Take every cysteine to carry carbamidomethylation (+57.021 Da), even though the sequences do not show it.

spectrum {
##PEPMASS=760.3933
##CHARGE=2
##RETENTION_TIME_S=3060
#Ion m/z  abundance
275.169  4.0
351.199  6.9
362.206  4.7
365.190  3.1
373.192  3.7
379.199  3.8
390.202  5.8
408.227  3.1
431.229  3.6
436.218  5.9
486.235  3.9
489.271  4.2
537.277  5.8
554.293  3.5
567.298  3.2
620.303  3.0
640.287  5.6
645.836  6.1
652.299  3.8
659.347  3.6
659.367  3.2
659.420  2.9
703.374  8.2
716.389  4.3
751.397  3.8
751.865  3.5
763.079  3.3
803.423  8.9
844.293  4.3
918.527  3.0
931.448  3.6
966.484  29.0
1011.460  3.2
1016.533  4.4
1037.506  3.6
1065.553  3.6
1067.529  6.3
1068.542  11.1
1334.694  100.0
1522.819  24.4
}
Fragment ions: 275.169: y3 +GAK, 390.202: y4 +N(+0.98), 489.271: y5 +V, 659.367: y7 +IG, 716.389: y8 +G, 803.423: y9 +S, 966.484: y10 +Y, 1067.529: y11 +T, 1334.694: y14 +PGI, 703.374: y15(2+) +A, 554.293: b6, 659.347: y14-17(2+), 436.218: b5-17, 537.277: b6-17, 751.397: p-18(2+), 751.865: p-17(2+)
Sequences that fit:
* NAPGITYSGIGVN(+0.98)GAK, confident, 98%
Elemental formula: C66H106N18O23
Monoisotopic mass: 1518.7678 Da
Mass error: +2.8 ppm
From protein: LysM domain-containing protein (SAMN05444388_103230, A0A1M5KVG6)
Species: Flavobacterium johnsoniae

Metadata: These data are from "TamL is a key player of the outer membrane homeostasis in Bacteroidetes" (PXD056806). Material from Flavobacterium johnsoniae was analysed. Experimental condition: medium: CYE medium. Protease for the digest: trypsin. The experiment used timsTOF Pro as its mass spectrometer.